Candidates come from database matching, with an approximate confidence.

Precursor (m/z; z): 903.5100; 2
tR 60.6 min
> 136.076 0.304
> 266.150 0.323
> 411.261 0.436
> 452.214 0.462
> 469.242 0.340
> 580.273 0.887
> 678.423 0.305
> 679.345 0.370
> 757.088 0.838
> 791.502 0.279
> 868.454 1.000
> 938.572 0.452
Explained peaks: 136.08: imm(Y), 791.50: y6, 868.45: b7, 938.57: y7
Sequence: FSYLIMLFLFSRIR, 60%
Measured neutral mass: 1805.005 Da

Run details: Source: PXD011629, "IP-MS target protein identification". Experimental condition: material: SDS-PAGE gel band of immunoprecipitate; treatment: immunoprecipitation with monoclonal antibody; extract: antibody pull-down, in-gel digest. Peptides were produced with trypsin as the protease. These are HCD spectra.